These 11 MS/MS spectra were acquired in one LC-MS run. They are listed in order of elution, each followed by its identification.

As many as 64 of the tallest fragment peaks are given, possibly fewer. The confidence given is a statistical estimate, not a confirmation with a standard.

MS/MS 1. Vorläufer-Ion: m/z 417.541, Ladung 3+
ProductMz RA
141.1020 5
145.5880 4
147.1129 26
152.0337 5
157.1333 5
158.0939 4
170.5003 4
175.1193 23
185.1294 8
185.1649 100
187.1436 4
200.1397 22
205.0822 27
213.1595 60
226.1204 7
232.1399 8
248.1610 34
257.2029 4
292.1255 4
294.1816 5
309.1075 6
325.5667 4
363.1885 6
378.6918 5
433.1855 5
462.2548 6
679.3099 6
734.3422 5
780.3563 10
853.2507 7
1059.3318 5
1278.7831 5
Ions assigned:
147.1129,y1+ +K
248.1610,y2+ +T
363.1885,y3+ +D
462.2548,y4+ +V
679.3099,y6+ +GC(+57.02)
780.3563,y7+ +T
200.1397,a2+
Candidates:
1. NLDKTGC(+57.02)VDTK (99%)
Modifications: carbamidomethylation on C7
Intensity explained: 26%

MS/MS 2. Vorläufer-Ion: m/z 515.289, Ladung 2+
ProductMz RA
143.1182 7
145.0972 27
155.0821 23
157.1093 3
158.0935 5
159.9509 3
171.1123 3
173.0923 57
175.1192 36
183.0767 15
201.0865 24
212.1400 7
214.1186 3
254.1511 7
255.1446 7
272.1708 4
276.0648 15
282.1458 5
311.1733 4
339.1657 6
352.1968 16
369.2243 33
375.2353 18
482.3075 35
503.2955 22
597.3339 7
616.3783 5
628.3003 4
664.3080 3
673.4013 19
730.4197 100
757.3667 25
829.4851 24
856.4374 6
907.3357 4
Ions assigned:
175.1192,y1+ +R
375.2353,y3+ +TV
503.2955,y4+ +Q
616.3783,y5+ +L
673.4013,y6+ +G
730.4197,y7+ +G
829.4851,y8+ +V
201.0865,b2+ +EA
157.1093,y1-H2O+
158.0935,y1-NH3+
183.0767,b2-H2O+
282.1458,b3-H2O+
339.1657,b4-H2O+
173.0923,a2+
143.1182,int. AV-CO
171.1123,int. AV
214.1186,int. VGG
Candidates:
1. EAVGGLQTVR (99%)
Modifications: none
Intensity explained: 61%

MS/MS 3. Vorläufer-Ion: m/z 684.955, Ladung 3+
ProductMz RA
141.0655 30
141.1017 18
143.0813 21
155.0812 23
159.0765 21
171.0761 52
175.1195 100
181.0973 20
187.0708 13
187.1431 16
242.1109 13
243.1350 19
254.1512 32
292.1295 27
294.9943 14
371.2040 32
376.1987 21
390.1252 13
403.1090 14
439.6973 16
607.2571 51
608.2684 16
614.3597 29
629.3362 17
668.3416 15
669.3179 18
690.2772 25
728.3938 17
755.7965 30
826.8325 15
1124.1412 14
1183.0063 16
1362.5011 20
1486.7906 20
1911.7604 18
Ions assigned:
175.1195,y1+ +R
607.2571,y5+
439.6973,y7++ +RD
690.2772,y11++
755.7965,y12++ +M
826.8325,y14++ +AA
159.0765,b2+ +GT
1362.5011,y11-NH3+
141.0655,b2-H2O+
254.1512,b3-H2O+
143.0813,int. AA
243.1350,int. IE
Candidates:
1. GTIEAAMPEC(+57.02)DRDSGQC(+57.02)R (90%)
Modifications: carbamidomethylation on C10 and carbamidomethylation on C17
Intensity explained: 46%

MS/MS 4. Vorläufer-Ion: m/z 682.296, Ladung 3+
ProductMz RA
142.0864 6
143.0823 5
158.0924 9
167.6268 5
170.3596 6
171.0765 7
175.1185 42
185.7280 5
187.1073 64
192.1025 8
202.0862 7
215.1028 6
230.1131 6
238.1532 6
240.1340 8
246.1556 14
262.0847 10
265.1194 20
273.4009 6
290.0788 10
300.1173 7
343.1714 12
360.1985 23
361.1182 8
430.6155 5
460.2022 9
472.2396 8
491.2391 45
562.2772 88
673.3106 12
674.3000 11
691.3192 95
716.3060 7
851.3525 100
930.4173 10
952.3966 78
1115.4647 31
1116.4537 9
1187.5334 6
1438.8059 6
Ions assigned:
175.1185,y1+ +R
246.1556,y2+ +A
360.1985,y3+ +N
491.2391,y4+ +M
562.2772,y5+ +A
691.3192,y6+ +E
851.3525,y7+ +C(+57.02)
952.3966,y8+ +T
1115.4647,y9+ +Y
215.1028,b2+ +DV
472.2396,b4+ +KE
674.3000,b6+ +SD
930.4173,b9+ +QGA
158.0924,y1-NH3+
343.1714,y3-NH3+
673.3106,y6-H2O+
187.1073,a2+
262.0847,int. TC(+57.02)
265.1194,int. YT
290.0788,int. C(+57.02)E
361.1182,int. C(+57.02)EA
460.2022,int. KESD
Candidates:
1. DVKESDQGAYTC(+57.02)EAMNAR (99%)
Modifications: carbamidomethylation on C12
Intensity explained: 86%

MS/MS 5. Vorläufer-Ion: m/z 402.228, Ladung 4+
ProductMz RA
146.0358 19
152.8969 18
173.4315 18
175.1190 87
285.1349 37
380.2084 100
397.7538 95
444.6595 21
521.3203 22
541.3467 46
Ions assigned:
175.1190,y1+ +R
541.3467,y5+
397.7538,y7++ +PR
285.1349,b2+ +HF
380.2084,b3-H2O+
521.3203,int. PRPVA
Candidates:
1. HFLLDGEPRPVAVR (90%)
Modifications: none
Intensity explained: 84%

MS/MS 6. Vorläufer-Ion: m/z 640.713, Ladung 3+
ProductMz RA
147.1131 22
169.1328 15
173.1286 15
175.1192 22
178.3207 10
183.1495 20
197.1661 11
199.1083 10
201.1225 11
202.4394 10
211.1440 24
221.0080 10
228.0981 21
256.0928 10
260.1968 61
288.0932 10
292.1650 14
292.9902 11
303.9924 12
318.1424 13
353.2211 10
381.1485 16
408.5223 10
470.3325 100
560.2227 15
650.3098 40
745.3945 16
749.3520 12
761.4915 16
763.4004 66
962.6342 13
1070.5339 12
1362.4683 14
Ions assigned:
147.1131,y1+ +K
260.1968,y2+ +I
470.3325,y4+ +PI
761.4915,y6+ +YK
650.3098,b6+
763.4004,b7+ +I
228.0981,b3-H2O+
745.3945,b7-H2O+
173.1286,int. VT-CO
183.1495,int. IP-CO
201.1225,int. VT
211.1440,int. IP
292.1650,int. YK
Candidates:
1. GSTFKEIPVTVYKPIIK (90%)
Modifications: none
Intensity explained: 63%

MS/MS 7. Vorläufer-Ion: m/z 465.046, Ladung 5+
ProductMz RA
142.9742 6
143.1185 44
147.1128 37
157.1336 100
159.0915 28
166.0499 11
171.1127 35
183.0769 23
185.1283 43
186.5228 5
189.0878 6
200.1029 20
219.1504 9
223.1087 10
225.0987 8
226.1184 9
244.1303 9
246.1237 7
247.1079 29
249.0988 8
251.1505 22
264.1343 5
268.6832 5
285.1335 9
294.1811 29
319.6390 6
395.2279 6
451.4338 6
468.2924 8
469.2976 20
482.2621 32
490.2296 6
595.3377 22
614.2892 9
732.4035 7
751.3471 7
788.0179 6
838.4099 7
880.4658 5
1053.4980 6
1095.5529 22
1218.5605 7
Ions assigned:
147.1128,y1+ +K
294.1811,y2+ +F
395.2279,y3+ +T
482.2621,y4+ +S
595.3377,y5+ +L
732.4035,y6+ +H
1095.5529,y9+ +SEF
171.1127,b2+ +VA
143.1185,a2+
Candidates:
1. VALAQYSDKLHSEFHLSTFK (90%)
Modifications: none
Intensity explained: 33%

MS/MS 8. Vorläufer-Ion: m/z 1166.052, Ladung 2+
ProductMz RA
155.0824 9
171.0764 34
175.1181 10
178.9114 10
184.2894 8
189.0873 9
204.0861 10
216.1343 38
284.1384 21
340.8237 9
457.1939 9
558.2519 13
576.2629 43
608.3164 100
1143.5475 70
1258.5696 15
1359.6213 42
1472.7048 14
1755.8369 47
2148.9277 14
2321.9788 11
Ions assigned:
175.1181,y1+ +R
608.3164,y6+
1143.5475,y11+
1258.5696,y12+ +D
1359.6213,y13+ +T
1472.7048,y14+ +L
1755.8369,y16+ +PW
216.1343,b2+ +SK
576.2629,b6+
558.2519,b6-H2O+
171.0764,int. ST-H2O
189.0873,int. ST
284.1384,int. PW
Candidates:
1. SKSTGDPWLTDGSYLDGTGFAR (90%)
Modifications: none
Intensity explained: 85%

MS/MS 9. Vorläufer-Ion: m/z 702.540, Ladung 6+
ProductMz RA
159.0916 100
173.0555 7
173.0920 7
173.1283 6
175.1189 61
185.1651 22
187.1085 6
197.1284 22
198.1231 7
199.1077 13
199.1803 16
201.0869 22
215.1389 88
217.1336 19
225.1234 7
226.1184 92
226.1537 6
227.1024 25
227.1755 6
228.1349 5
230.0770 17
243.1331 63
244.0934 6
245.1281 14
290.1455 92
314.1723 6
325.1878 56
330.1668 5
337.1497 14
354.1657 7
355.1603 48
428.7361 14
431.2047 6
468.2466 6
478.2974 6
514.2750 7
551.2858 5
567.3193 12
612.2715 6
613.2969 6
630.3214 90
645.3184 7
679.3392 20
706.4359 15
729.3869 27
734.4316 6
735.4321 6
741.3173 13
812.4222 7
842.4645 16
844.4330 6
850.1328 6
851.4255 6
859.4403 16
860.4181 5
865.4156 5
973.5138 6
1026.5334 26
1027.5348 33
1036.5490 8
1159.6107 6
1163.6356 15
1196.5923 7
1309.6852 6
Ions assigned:
175.1189,y1+ +R
290.1455,y2+ +D
630.3214,y5+ +PKD
729.3869,y6+ +V
842.4645,y7+ +L
1036.5490,y9+ +GH
1196.5923,y10+ +C(+57.02)
1309.6852,y11+ +L
851.4255,y15++
1026.5334,y19++
812.4222,y22+++ +VQR
850.1328,y23+++ +I
243.1331,b2+ +LE
468.2466,b4+ +PQ
567.3193,b5+ +V
613.2969,y5-NH3+
1159.6107,y21-H2O++
225.1234,b2-H2O+
215.1389,a2+
173.0920,int. AE-CO
197.1284,int. VP
198.1231,int. PQ-CO
199.1077,int. EP-CO
199.1803,int. LI-CO
201.0869,int. AE
226.1184,int. PQ
226.1537,int. PK
227.1024,int. EP
227.1755,int. LI
228.1349,int. QV
314.1723,int. AEL
325.1878,int. PQV
337.1497,int. EPQ-H2O
355.1603,int. EPQ
551.2858,int. PQVPE
679.3392,int. PQVPEQ
741.3173,int. PEQWAE
159.0916,imm. W
Candidates:
1. LEPQVPEQWAELELIVQRPGPVPAHSLC(+57.02)GHLVPKDDR (90%)
Modifications: carbamidomethylation on C28
Intensity explained: 79%

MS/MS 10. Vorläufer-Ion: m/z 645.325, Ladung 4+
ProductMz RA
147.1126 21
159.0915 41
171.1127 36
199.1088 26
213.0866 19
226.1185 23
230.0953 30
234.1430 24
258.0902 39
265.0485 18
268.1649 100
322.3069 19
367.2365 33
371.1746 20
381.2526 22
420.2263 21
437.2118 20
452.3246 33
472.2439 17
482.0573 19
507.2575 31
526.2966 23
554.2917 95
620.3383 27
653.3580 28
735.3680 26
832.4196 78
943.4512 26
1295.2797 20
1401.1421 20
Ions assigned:
147.1126,y1+ +K
234.1430,y2+ +S
420.2263,y3+ +W
507.2575,y4+ +S
620.3383,y5+ +I
735.3680,y6+ +D
832.4196,y7+ +P
268.1649,b3+ +VPA
554.2917,b7+
653.3580,b8+ +V
526.2966,a7+
171.1127,int. AV
199.1088,int. PT
213.0866,int. PD
226.1185,int. PAG
230.0953,int. PC(+57.02)-CO
258.0902,int. PC(+57.02)
371.1746,int. PC(+57.02)I
159.0915,imm. W
Candidates:
1. VPAGSAAVFPC(+57.02)IASGYPTPDISWSK (90%)
Modifications: carbamidomethylation on C11
Intensity explained: 74%

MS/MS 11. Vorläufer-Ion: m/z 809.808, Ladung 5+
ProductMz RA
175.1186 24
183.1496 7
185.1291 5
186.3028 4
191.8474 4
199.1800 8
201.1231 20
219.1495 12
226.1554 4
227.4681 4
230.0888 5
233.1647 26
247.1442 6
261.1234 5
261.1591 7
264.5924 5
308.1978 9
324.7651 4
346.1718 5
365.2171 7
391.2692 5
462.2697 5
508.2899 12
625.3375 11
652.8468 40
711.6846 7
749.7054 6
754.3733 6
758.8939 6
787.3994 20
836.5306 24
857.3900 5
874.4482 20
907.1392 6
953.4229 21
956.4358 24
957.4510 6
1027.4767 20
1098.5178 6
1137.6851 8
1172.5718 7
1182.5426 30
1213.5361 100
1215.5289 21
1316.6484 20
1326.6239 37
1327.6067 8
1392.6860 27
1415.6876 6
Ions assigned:
175.1186,y1+ +R
508.2899,y4+ +FVS
652.8468,y11++
758.8939,y13++ +PD
749.7054,y20+++
787.3994,y21+++ +I
907.1392,y24+++ +VFL
261.1234,b2+ +YP
625.3375,b6+
754.3733,b7+ +E
956.4358,b9+ +SD
1027.4767,b10+ +A
1098.5178,b11+ +A
1213.5361,b12+ +D
1326.6239,b13+ +I
219.1495,int. VF-CO
233.1647,int. FL-CO
247.1442,int. VF
261.1591,int. FL
365.2171,int. PPAV
462.2697,int. PPPAV
Candidates:
1. YPPPAVESDAADIVFLIDSSEGVRPDGFAHIRDFVSR (85%)
2. PYPPAVESDAADIVFLIDSSEGVRPDGFAHIRDFVSR (5%)
Two adjacent residues could be the other way round.
Modifications: none
Intensity explained: 56%

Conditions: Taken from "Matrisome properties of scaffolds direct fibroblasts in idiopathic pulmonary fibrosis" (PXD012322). The specimen is from Homo sapiens. The study compares decellularized lung scaffolds from healthy donors and idiopathic pulmonary fibrosis (IPF) patients for biomechanics and matrisome composition. Healthy primary lung fibroblasts were repopulated onto both scaffold types in heavy SILAC medium and followed for up to 9 days, so newly made (heavy) proteins could be told apart from preexisting scaffold (light) proteins. Lyophilized scaffold slices homogenized in 8 M urea, reduced, alkylated, trypsin digested, desalted on C18 or SOLA-SPE; 1 µg peptides on 25 cm EASY-spray column, EASY-nLC 1000, 60 min gradient, Q Exactive Plus top-15 DDA. Experimental condition: clinical group: healthy. The sample was digested using trypsin. These are HCD spectra.